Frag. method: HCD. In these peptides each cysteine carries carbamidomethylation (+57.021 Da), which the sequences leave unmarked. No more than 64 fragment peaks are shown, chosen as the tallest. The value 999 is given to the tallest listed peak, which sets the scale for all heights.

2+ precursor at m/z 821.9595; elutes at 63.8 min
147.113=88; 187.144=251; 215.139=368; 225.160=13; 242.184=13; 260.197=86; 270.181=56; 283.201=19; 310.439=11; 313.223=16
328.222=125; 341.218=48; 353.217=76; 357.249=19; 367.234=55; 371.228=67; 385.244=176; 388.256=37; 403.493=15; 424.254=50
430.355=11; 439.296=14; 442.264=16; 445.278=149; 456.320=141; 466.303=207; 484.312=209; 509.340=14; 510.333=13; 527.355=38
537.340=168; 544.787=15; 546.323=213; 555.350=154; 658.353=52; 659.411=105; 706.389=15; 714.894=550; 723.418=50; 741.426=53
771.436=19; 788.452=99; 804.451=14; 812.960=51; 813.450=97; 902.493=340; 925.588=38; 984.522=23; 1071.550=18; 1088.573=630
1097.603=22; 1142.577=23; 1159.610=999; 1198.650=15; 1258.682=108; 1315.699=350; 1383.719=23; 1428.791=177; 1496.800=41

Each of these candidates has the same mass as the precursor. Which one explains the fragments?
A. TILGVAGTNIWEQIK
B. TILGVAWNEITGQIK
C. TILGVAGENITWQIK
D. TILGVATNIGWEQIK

B. Compare the matched b and y ions: 19 for A, 28 for B, 22 for C and 19 for D.

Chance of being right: 0.99
Fragment annotation: 147.11: y1, 187.14: a2, 215.14: b2, 242.18: y2-H2O, 260.20: y2, 270.18: LGV internal, 328.22: b3, 341.22: LGVA internal, 357.25: a4, 367.23: b4-H2O, 371.23: y3-NH3, 385.24: b4, 388.26: y3, 445.28: y4, 456.32: a5, 466.30: b5-H2O, 484.31: b5, 527.36: a6, 537.34: b6-H2O, 544.79: y9++, 546.32: y5, 555.35: b6, 658.35: y12++, 659.41: y6, 706.39: y13-NH3++, 714.89: y13++, 723.42: b7-H2O, 741.43: b7, 771.44: y14++, 788.45: y7, 812.96: precursor-H2O++, 813.45: precursor-NH3++, 902.49: y8, 984.52: b9, 1071.55: y9-NH3, 1088.57: y9, 1097.60: b10, 1142.58: y10-NH3, 1159.61: y10, 1198.65: b11, 1258.68: y11, 1315.70: y12, 1383.72: b13, 1428.79: y13, 1496.80: b14